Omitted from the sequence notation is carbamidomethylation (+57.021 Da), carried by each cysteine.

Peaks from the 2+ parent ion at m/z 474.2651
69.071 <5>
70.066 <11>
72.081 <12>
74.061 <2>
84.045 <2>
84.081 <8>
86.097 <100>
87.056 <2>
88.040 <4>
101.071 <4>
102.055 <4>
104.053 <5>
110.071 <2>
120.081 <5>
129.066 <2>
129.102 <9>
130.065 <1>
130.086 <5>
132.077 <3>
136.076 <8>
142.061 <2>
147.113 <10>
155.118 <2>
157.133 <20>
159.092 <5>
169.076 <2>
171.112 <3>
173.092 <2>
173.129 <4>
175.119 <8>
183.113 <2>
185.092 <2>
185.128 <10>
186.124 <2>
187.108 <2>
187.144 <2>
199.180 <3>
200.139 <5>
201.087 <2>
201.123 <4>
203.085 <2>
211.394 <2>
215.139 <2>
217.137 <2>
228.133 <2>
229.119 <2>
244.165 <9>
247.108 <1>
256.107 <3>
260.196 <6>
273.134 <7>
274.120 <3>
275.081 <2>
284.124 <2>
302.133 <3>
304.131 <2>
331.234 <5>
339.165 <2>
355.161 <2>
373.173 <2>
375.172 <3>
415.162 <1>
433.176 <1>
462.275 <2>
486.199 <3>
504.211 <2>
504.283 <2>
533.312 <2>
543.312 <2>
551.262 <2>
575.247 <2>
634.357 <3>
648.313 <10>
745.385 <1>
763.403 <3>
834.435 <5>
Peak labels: 147.113 (y1) | 260.196 (y2) | 331.234 (y3) | 462.275 (y4) | 533.312 (y5) | 634.357 (y6) | 763.403 (y7) | 834.435 (y8) | 185.128 (b2) | 129.102 (y1-H2O) | 130.086 (y1-NH3) | 745.385 (y7-H2O) | 157.133 (a2) | 173.092 (int TA) | 201.087 (int AE) | 203.085 (int AM) | 274.120 (int AMA) | 284.124 (int AET-H2O) | 302.133 (int AET) | 304.131 (int TAM) | 373.173 (int AETA) | 375.172 (int TAMA) | 433.176 (int ETAM) | 74.061 (immonium T) | 84.045 (immonium E-H2O) | 84.081 (immonium K-NH3) | 86.097 (immonium L/I) | 102.055 (immonium E) | 104.053 (immonium M)
Proposed peptides:
  IAETAMAIK, probability 99%
Molecular formula: C41H74N10O13S
Precursor error: -0.1 ppm
Cleavages seen: 8 of 8
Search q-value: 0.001
Measured neutral mass: 946.516 Da
Stretches of unproven order: none

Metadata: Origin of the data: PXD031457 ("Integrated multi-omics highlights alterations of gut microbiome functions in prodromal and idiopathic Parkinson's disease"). Recorded for this sample: organism: human gut metagenome; material: feces. The proteins were cleaved with trypsin. Acquired on Q Exactive HF.